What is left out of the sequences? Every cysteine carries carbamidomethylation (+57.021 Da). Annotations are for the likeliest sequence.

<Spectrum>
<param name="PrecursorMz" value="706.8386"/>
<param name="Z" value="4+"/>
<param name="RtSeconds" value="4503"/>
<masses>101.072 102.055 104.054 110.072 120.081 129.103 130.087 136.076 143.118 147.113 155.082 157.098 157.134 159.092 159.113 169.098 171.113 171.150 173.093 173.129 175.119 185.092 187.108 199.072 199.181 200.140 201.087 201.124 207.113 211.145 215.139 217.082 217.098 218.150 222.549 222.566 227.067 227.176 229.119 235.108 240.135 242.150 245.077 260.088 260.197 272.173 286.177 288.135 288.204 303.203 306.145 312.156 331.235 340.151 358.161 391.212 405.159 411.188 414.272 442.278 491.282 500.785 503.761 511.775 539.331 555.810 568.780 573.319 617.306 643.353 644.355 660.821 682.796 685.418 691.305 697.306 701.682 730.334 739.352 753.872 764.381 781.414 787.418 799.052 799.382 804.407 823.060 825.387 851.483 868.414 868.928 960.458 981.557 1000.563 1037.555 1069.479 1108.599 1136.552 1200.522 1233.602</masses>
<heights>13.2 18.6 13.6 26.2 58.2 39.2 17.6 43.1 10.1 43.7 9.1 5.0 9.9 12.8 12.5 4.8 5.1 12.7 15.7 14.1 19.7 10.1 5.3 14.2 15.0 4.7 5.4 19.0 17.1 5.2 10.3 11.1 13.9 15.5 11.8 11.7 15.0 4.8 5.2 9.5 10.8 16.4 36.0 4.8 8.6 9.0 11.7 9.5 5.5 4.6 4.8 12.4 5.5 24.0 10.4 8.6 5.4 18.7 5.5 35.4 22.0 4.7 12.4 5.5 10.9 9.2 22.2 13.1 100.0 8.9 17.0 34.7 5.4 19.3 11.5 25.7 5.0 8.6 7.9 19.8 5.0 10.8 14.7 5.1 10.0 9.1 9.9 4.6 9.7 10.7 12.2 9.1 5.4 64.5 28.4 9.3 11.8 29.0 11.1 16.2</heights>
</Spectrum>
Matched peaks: 175.119 (y1), 442.278 (y4), 573.319 (y5), 644.355 (y6), 781.414 (y7), 391.212 (y7²⁺), 1136.552 (y10), 568.780 (y10²⁺), 1233.602 (y11), 617.306 (y11²⁺), 660.821 (y12²⁺), 753.872 (y14²⁺), 868.928 (y16²⁺), 799.052 (y21³⁺), 245.077 (b2), 358.161 (b3), 764.381 (y7-NH3), 227.067 (b2-H2O), 340.151 (b3-H2O), 411.188 (b4-H2O), 1069.479 (b9-H2O), 1200.522 (b10-H2O), 102.055 (a1), 217.082 (a2), 286.177 (internal VSV), 104.054 (imm. M), 110.072 (imm. H), 136.076 (imm. Y), 799.382 (y21³⁺ 13C)
Rank 1: EDLAYMNHIMVSVSPPEEHAMPIGR with an M+1 precursor - 90%
Modifications: none
Elemental formula: C122H191N33O38S3
Theoretical neutral mass: 2822.3190 Da
From protein: Transcription factor ETV6 (ETV6, P41212)
Location: 310-334
Neutral mass: 2823.325 Da (M+1 peak)
Residues whose order the peaks leave open: E1-D2, Y5-I9, M10-V11, S12-V13, P16-E18, P22-G24

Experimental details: Organism(s): Homo sapiens. The sample: material: kidney tissue; method: LC-MS/MS, Q Exactive HF. Digestion protease: trypsin. The experiment used HCD for fragmentation.